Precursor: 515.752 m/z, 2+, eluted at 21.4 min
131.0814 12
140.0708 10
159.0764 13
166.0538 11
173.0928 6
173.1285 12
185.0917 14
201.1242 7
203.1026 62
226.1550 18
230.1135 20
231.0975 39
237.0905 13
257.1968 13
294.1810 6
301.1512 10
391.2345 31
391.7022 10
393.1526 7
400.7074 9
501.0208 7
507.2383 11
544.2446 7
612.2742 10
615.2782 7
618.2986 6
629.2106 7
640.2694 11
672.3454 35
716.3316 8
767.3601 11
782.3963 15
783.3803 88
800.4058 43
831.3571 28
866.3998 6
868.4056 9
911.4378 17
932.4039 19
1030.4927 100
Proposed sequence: TEQGSHPKF
Confidence in the match: 99%
Competing matches: -
Modifications: none
Calculated monoisotopic mass: 1029.4880 Da
Bonds covered: 4 of 8
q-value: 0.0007
Source protein: Myosin-11 (MYH11, P35749)
Residues: 555-563
Taxon: Homo sapiens
Fragment annotation: 203.1026 a2, 226.1550 int PK, 231.0975 b2, 294.1810 y2, 391.2345 y3, 391.7022 y7-H2O++, 400.7074 y7++, 507.2383 p-NH3++, 612.2742 a6, 640.2694 b6, 672.3454 y6, 782.3963 y7-H2O, 783.3803 y7-NH3, 800.4058 y7, 911.4378 y8-H2O, 1030.4927 p

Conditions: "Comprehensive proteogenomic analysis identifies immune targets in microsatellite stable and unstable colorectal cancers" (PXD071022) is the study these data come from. The sample was prepared from Homo sapiens. Recorded for this sample: material: primary tumor tissue (rectum); clinical group: rectum adenocarcinoma; extract: HLA class I peptides (W6/32 immunoprecipitation). Digestion protocol: none (no protease). The experiment used Orbitrap Ascend as its mass spectrometer.